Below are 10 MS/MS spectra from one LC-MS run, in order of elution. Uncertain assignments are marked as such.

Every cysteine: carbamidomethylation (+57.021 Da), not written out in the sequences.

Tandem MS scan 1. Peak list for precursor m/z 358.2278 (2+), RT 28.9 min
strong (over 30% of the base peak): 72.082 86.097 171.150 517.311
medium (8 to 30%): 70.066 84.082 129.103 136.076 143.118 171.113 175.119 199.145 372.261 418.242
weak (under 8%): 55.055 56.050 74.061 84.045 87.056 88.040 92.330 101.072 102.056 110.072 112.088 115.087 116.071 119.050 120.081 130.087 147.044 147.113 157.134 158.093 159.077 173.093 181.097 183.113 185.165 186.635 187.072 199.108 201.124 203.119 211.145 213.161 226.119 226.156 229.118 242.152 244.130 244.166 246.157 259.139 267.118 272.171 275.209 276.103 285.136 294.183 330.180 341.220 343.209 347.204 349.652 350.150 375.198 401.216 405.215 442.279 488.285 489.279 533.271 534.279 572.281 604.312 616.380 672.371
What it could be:
#1 VVVAATR	high
Cleavages seen: 5 of 6
Fragment assignments: immonium V (72.082), immonium T (74.061), immonium R-NH3 (112.088), internal VA-CO (143.118), y1-NH3+ (158.093), internal VA (171.113), a2+ (171.150), internal AT (173.093), y1+ (175.119), b2+ (199.145), internal AAT-H2O (226.119), internal VAA (242.152), internal AAT (244.130), y2-NH3+ (259.139), y3-NH3+ (330.180), internal VVAA (341.220), y3+ (347.204), y4-NH3+ (401.216), y4+ (418.242), y5+ (517.311), y6+ (616.380)

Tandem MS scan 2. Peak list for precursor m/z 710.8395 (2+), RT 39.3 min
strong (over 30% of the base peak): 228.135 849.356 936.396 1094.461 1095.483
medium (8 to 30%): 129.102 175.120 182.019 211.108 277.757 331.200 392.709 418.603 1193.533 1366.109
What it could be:
#1 LNVGTSGSSDQEAR	fairly high
Cleavages seen: 5 of 13
Fragment assignments: y1+ (175.120), b2-NH3+ (211.108), b2+ (228.135), y8+ (849.356), y9+ (936.396), y11+ (1094.461), y12+ (1193.533)

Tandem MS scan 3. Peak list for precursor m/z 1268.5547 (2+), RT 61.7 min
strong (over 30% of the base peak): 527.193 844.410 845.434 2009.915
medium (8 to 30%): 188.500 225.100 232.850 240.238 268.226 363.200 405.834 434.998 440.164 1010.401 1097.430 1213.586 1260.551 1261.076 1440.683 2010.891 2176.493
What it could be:
#1 [+42.0106]-MEHSPEEGASPEPSGQPPATDSTR	fairly high
Cleavages seen: 7 of 23
Fragment assignments: internal HS (225.100), y3+ (363.200), b3+ (440.164), b4+ (527.193), y8+ (844.410), b9+ (1010.401), b10+ (1097.430), y12+ (1213.586), y20+ (2009.915)

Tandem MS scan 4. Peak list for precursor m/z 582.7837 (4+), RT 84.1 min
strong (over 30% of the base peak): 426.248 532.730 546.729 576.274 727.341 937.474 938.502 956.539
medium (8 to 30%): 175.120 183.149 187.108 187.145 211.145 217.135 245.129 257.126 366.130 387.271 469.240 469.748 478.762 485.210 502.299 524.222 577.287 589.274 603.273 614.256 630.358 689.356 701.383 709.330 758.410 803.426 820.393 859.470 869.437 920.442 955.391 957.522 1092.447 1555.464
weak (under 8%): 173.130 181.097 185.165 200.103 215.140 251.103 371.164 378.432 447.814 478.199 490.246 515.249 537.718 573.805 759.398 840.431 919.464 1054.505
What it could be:
#1 SVPFADGHTDNHLPLLENNTH	fairly high
Cleavages seen: 8 of 20
Fragment assignments: b2+ (187.108), y2+ (257.126), y3+ (371.164), y8++ (469.240), y4+ (485.210), y5+ (614.256), y6-H2O+ (709.330), y6+ (727.341), y7+ (840.431), y8-H2O+ (919.464), y8-NH3+ (920.442), y8+ (937.474)
Probably co-isolated: IAQSDYIPTQQDVLR (3+, m/z 582.98): y1+ (175.120), y3+ (387.271), y4+ (502.299), b5+ (515.249), y5+ (630.358), y7+ (859.470)

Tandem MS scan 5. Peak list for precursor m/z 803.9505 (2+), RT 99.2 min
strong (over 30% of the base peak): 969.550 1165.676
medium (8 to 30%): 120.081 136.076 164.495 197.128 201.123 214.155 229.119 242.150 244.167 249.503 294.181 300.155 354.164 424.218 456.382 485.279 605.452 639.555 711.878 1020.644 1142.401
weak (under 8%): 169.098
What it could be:
#1 QLEAPVPPVMTSLPK	fairly high
Cleavages seen: 4 of 14
Fragment assignments: internal AP (169.098), internal PV (197.128), internal SL (201.123), a2+ (214.155), b2+ (242.150), y2+ (244.167), internal PVP (294.181), b3-NH3+ (354.164), b4-H2O+ (424.218), y9++ (485.279), y9+ (969.550), y11+ (1165.676)

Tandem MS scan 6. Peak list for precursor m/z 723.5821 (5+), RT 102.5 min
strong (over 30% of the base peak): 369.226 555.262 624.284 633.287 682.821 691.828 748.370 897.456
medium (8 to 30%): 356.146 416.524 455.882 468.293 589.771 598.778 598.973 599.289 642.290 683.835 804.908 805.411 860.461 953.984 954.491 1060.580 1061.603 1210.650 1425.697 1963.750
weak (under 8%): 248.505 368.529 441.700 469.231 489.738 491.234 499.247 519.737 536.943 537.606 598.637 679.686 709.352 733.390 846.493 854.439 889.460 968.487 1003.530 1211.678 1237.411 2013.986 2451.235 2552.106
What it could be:
#1 HYASHTGGAVGASSVLLVLPEELDSEAVNNKVPPR	fairly high
Cleavages seen: 14 of 34
Fragment assignments: internal PEE (356.146), y3+ (369.226), b9++ (441.700), y4+ (468.293), internal LPEE (469.231), b10++ (491.234), b16+++ (499.247), b11++ (519.737), b17+++ (536.943), b12++ (555.262), b13-H2O++ (589.771), y16+++ (598.637), b13++ (598.778), y16+++ isotope (598.973), b14-H2O++ (633.287), b14++ (642.290), b15-H2O++ (682.821), b15++ (691.828), b16++ (748.370), b17++ (804.908), b17++ isotope (805.411), b18++ (854.439), y16++ (897.456), y17++ (953.984), y17++ isotope (954.491), y18++ (1003.530), y11+ (1210.650)

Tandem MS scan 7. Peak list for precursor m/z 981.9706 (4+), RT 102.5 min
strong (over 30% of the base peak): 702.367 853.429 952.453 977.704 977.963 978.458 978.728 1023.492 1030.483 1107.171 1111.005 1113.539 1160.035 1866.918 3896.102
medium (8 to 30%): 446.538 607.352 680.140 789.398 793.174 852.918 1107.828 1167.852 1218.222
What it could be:
#1 REVMSVSYASTNLEWLHGCPPPYHTFEEPTYVK	fairly high
Cleavages seen: 8 of 32
Fragment assignments: y5+ (607.352), b6+ (702.367), b7+ (789.398), y14++ (852.918), b8+ (952.453), p-NH3++++ (977.704), p-NH3++++ isotope (977.963), b9+ (1023.492), b19++ (1111.005), y9+ (1113.539), b16+ (1866.918)

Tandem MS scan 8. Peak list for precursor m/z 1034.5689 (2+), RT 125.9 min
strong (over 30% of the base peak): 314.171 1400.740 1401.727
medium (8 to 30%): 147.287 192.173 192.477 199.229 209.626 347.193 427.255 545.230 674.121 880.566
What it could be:
#1 LEALLQGGEVEEVILQAEK	low
Fragment assignments: b3+ (314.171), y3+ (347.193), b4+ (427.255), y13+ (1400.740)

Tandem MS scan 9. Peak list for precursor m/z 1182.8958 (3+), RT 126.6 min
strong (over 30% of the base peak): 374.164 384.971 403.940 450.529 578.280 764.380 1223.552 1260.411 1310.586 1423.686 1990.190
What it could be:
#1 SNLDPSNVDSLFYAAQSSQVLSGCEISVSNETK	low
Fragment assignments: y5+ (578.280), y7+ (764.380), y11+ (1223.552), y12+ (1310.586), y13+ (1423.686)

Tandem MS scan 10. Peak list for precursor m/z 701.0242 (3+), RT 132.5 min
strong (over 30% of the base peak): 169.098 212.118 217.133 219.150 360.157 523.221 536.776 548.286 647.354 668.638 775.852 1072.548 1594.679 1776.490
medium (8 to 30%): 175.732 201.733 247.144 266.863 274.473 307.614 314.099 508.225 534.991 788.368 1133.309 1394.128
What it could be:
#1 FVFPFDYLPAEQVCAVAK	low
Fragment assignments: a2+ (219.150), b2+ (247.144), internal PFD (360.157), internal PFDY (523.221), y10++ (536.776), y5+ (548.286), y6+ (647.354), y10+ (1072.548)

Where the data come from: Origin (species): Mus musculus. Lysis in 100 mM sodium carbonate; 20,000 g pellet as membrane fraction solubilised in RIPA; FASP digestion with trypsin/LysC; nano-LC C18 EASY-Spray column on Q Exactive, label-free (LFQ). Conditions of this sample: strain: RENCA; tumor type: renal cancer; extract: membrane-enriched fraction. Enzymatic digestion was performed using trypsin. Acquisition details: instrument Q Exactive, fragmentation HCD.